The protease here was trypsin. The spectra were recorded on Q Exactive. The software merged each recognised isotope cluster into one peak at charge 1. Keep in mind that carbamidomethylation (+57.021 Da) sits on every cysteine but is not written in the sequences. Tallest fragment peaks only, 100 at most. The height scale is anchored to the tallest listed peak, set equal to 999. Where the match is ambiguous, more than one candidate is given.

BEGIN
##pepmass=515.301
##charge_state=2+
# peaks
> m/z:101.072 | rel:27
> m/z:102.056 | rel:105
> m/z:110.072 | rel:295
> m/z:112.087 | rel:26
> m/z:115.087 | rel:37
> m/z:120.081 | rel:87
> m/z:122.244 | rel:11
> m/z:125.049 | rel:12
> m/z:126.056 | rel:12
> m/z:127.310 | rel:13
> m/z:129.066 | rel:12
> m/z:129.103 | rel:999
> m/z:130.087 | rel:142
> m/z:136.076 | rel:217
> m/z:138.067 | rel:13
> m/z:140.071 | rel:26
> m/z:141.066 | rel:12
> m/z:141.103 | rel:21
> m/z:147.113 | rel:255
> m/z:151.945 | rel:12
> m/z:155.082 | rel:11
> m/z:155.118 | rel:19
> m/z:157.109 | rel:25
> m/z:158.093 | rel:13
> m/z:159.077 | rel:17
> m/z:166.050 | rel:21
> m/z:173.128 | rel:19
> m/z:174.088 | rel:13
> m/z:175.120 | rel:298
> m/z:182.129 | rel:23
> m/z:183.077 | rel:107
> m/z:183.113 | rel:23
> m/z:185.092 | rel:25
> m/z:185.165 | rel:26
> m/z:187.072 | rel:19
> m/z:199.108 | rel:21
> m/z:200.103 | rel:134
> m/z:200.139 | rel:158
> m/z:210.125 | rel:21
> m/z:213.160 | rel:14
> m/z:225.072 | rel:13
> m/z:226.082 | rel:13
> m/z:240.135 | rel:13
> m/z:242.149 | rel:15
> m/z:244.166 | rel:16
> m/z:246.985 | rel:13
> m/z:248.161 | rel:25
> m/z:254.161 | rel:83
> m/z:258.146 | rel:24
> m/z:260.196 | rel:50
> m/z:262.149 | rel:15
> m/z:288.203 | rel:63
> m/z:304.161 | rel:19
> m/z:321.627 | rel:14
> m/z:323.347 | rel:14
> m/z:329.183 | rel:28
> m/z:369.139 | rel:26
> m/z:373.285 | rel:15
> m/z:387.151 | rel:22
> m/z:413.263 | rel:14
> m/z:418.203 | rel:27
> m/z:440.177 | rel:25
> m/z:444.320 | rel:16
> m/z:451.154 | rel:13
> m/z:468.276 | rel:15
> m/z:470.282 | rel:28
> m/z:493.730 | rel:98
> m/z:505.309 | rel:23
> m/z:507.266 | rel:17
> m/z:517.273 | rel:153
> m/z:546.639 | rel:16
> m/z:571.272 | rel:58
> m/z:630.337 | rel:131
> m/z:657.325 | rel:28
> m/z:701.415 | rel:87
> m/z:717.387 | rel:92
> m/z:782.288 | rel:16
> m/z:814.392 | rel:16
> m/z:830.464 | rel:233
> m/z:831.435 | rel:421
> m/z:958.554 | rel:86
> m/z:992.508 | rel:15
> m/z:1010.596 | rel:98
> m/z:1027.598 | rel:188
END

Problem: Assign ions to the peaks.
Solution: 147.113 -> y1 +K | 260.196 -> y2 +L | 373.285 -> y3 +L | 444.320 -> y4 +A | 701.415 -> y6 +EQ | 830.464 -> y7 +E | 958.554 -> y8 +K | 200.139 -> b2 +AK | 329.183 -> b3 +E | 657.325 -> b6 +EQA | 129.103 -> y1-H2O | 130.087 -> y1-NH3 | 182.129 -> b2-H2O | 183.113 -> b2-NH3 | 101.072 -> imm(Q) | 102.056 -> imm(E)

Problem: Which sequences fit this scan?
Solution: AKEEQALLK
Posterior probability: 99%

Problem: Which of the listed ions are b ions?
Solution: b2, b3 and b6.

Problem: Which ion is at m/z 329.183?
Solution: At m/z 329.183 the ion is b3, which denotes the first 3 residues (AKE), charge 1+.

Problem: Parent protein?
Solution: Uncharacterized protein (Tb08.26N11.500, Q581X9), residues 44 to 52.

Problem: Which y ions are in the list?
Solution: y1, y2, y3, y4, y6, y7 and y8.